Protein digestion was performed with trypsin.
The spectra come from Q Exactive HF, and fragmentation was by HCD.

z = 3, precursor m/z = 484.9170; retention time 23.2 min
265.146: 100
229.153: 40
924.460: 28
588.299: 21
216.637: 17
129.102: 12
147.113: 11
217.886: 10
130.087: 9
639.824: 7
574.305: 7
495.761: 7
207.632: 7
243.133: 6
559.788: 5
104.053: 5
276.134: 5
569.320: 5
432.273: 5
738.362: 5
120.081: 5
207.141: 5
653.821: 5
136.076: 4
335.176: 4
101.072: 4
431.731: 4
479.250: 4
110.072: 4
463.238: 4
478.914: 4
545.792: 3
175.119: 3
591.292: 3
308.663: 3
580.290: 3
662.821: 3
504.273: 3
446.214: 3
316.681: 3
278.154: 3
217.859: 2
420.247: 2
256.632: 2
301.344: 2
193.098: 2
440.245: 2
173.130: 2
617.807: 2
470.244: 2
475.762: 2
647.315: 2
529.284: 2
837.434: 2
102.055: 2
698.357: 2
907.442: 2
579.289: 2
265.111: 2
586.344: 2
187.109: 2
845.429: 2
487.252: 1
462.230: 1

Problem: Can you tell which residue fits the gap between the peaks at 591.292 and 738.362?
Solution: Between the peaks lies a gap of 147.070, matching phenylalanine (F), for which the residue mass is 147.068.

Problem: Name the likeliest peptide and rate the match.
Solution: TRRN(+0.98)SVFQQGMK, 0.99

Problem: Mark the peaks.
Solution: 265.146 = b4^2 | 924.460 = y8 | 588.299 = b10^2 | 129.102 = y1-18 | 147.113 = y1 | 130.087 = y1-17 | 495.761 = b8^2 | 207.632 = b3^2 | 559.788 = b9^2 | 104.053 = immonium M | 276.134 = int FQ | 738.362 = y6 | 120.081 = immonium F | 653.821 = b11^2 | 335.176 = y3 | 101.072 = immonium Q | 431.731 = b7^2 | 479.250 = precursor-18^3 iso1 | 463.238 = y4 | 478.914 = precursor-18^3 | 591.292 = y5 | 308.663 = b5^2 | 446.214 = y4-17 | 278.154 = y2 | 256.632 = b4-17^2 | 529.284 = b4 | 837.434 = y7 | 698.357 = b6-17 | 907.442 = y8-17 | 579.289 = b10-18^2 | 187.109 = int SV | 845.429 = b7-17 | 487.252 = b8-17^2

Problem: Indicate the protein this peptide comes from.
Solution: Sodium/potassium-transporting ATPase subunit alpha-1 (Atp1a1, Q8VDN2), residues 939 to 950 (not unique: other genes encoding it, 2).

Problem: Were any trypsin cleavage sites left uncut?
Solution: 2 found, after R2 and R3.